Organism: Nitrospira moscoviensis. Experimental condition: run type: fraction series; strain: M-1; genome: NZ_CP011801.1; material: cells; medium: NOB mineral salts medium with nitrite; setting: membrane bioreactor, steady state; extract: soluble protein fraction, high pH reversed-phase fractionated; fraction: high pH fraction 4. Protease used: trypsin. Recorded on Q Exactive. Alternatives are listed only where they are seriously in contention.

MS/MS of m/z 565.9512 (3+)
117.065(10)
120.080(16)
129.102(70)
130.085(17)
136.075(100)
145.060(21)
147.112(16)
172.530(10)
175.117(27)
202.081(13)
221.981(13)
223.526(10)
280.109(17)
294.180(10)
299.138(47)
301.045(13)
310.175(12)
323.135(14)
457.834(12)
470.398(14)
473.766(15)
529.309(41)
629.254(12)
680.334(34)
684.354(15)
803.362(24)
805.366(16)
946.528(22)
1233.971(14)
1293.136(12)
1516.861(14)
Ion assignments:
175.117 → y1
529.309 → y5
946.528 → y9
473.766 → y9²⁺
145.060 → b2
202.081 → b3
117.065 → a2
120.080 → imm F
Interpretation: SGGQC(+57.02)FISTTKPGVTR (prob. 90%)
PTMs: carbamidomethylation on C5 | Molecular formula: C71H118N22O24S | Theoretical neutral mass: 1694.8410 Da | Precursor mass error: -5.4 ppm | Matched intensity: 24% | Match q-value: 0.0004 | Protein: Uncharacterized protein (NITMOv2_3488, A0A0K2GFZ4) | Organism: Nitrospira moscoviensis